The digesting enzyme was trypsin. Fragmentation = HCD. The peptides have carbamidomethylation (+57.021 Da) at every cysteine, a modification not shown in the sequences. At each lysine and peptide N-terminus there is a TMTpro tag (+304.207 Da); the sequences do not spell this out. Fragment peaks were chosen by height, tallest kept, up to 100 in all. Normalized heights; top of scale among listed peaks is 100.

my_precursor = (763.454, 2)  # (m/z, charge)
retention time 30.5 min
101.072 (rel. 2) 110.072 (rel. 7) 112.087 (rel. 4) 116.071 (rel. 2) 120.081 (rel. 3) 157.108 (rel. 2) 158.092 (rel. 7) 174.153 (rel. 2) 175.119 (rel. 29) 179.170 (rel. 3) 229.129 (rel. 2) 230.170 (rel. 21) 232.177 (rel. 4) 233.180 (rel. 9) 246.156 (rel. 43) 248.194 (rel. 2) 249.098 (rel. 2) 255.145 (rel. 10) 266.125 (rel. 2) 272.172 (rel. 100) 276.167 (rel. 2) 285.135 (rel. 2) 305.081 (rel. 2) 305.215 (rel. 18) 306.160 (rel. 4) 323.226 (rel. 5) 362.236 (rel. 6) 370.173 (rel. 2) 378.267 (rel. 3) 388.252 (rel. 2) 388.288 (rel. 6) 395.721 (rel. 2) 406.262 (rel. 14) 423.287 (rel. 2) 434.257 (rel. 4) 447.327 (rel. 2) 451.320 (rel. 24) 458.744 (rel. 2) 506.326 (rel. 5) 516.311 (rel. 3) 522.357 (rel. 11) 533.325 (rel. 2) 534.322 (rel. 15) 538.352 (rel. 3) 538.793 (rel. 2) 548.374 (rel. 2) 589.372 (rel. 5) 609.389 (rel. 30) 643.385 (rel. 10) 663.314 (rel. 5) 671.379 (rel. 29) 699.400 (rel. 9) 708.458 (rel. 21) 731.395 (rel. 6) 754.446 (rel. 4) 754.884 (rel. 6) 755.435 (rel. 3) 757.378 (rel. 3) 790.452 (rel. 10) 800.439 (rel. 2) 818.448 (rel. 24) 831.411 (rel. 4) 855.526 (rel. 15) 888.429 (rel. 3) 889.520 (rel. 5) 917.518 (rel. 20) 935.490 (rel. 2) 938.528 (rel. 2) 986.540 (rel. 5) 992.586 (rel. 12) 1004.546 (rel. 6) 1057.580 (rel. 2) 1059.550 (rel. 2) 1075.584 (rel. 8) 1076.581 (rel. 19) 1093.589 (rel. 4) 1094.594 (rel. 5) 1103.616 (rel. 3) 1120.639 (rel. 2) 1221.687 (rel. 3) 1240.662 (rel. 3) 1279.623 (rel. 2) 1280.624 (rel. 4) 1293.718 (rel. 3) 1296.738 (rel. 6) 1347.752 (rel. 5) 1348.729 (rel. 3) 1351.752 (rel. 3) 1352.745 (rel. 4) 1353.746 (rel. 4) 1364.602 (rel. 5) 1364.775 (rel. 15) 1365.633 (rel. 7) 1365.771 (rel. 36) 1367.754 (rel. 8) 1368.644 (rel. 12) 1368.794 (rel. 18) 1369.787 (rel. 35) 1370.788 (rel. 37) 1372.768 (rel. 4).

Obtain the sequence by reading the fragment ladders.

Precursor m/z = 763.454, charge = 2+, neutral mass = 1524.893 Da.

The y series is read from the C-terminus and starts from water plus a proton (19.018):
y1 451.320: +432.302 = K(+304.21)
y2 522.357: +71.037 = A
y3 609.389: +87.032 = S
y4 708.458: +99.069 = V
y5 855.526: +147.068 = F
y6 992.586: +137.060 = H
y7 1120.639: +128.053 = Q
Remainder from the last y ion to MH+: 405.26 = T with the terminal +304.21

In the b series, reading runs from the N-terminus and begins at a proton (1.007):
b1 406.262: +405.255 = T with the terminal +304.21
b2 534.322: +128.060 = Q
b3 671.379: +137.057 = H
b4 818.448: +147.069 = F
b5 917.518: +99.070 = V
b6 1004.546: +87.028 = S
b7 1075.584: +71.038 = A
From the last b ion to the whole peptide (MH+, less water): 432.31 = K(+304.21)

TQHFVSAK is the matched peptide, and its calculated mass is 1524.891 Da.

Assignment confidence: secure
What each peak is: 101.07 is imm. Q | 110.07 is imm. H | 120.08 is imm. F | 305.22 is whole tag | 378.27 is a(1) | 406.26 is b(1) | 451.32 is y(1) | 506.33 is a(2) | 516.31 is b(2)-H2O | 522.36 is y(2) | 534.32 is b(2) | 609.39 is y(3) | 643.39 is a(3) | 671.38 is b(3) | 708.46 is y(4) | 754.45 is precursor-H2O^2 | 790.45 is a(4) | 800.44 is b(4)-H2O | 818.45 is b(4) | 855.53 is y(5) | 889.52 is a(5) | 917.52 is b(5) | 986.54 is b(6)-H2O | 992.59 is y(6) | 1004.55 is b(6) | 1057.58 is b(7)-H2O | 1075.58 is b(7) | 1103.62 is y(7)-NH3 | 1120.64 is y(7)